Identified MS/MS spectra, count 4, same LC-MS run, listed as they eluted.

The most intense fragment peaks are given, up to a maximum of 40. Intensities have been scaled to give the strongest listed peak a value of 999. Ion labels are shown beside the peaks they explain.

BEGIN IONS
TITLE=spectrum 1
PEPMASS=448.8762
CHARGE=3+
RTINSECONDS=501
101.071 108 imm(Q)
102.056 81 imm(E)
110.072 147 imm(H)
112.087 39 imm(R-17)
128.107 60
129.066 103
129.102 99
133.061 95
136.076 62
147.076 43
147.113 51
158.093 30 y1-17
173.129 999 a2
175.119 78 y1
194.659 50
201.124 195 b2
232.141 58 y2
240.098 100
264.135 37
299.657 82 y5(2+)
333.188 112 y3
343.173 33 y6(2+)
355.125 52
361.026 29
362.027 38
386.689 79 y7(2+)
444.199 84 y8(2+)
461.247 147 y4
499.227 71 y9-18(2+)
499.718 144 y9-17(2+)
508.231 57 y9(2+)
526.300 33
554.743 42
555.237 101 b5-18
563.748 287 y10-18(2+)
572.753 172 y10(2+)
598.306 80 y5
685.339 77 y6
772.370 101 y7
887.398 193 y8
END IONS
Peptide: TVEQDSSHQTGR
ID confidence: 0.99
Elemental formula: C52H85N19O23; Protein: Cornulin (CRNN, Q9UBG3); Taxon: Homo sapiens; Residues the ladder does not order: T1-V2

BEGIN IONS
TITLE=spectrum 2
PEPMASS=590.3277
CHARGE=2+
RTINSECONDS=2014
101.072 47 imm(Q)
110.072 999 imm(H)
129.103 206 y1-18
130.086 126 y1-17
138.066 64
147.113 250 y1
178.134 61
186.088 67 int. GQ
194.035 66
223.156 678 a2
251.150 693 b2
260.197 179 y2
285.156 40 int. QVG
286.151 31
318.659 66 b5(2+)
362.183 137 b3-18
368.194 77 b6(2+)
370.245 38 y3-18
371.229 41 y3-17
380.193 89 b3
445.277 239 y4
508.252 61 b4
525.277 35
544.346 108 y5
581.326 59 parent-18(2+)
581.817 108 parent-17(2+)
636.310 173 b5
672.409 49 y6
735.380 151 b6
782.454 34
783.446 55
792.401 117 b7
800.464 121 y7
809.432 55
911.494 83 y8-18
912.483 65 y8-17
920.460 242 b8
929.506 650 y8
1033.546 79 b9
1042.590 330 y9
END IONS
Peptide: HLEQQVGQLK
ID confidence: 0.99
Elemental formula: C51H86N16O16; Protein: Involucrin (IVL, P07476); Taxon: Homo sapiens; Residues the ladder does not order: none

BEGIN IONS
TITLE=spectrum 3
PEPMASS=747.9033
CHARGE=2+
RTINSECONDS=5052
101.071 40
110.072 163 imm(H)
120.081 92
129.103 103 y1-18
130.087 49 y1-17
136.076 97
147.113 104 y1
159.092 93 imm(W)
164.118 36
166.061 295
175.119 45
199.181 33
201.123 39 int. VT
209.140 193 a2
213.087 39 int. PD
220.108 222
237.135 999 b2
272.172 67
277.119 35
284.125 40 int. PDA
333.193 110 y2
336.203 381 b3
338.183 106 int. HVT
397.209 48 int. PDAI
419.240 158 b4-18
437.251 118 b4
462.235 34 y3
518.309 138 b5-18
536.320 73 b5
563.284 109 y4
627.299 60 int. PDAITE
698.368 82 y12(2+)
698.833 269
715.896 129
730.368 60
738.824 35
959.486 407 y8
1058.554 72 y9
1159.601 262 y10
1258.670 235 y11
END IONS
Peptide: VHVTVPDAITEWK
ID confidence: 0.99
Elemental formula: C69H107N17O20; Protein: Alpha-2-macroglobulin-like protein 1 (A2ML1, A8K2U0); Taxon: Homo sapiens; Residues the ladder does not order: P6-I9

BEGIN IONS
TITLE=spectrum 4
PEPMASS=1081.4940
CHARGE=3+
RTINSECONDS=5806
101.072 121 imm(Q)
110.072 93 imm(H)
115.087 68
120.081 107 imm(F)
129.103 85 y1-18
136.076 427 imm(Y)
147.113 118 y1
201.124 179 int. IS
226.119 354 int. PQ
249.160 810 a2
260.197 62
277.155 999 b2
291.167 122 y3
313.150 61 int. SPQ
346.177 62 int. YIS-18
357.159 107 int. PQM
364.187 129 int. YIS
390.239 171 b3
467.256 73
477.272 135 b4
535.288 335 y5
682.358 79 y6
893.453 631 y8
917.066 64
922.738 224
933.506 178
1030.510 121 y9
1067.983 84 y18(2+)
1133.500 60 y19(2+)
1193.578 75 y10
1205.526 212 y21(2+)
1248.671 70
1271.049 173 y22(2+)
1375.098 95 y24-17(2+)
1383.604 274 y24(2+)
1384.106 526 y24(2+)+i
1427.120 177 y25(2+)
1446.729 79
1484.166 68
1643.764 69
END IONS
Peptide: IYISPQMGSMTFEDTSNFYHPNFPFSGK
ID confidence: 0.99
Elemental formula: C149H208N34O44S2; Protein: Alpha-2-macroglobulin-like protein 1 (A2ML1, A8K2U0); Taxon: Homo sapiens; Residues the ladder does not order: I1-Y2, P5-Q6, G8-S9, T11-F18, P21-N22, P24-F25, S26-G27

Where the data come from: Sample: Homo sapiens. Recorded for this sample: material: saliva; clinical group: healthy; fraction: 7. MS/MS fragmentation: HCD.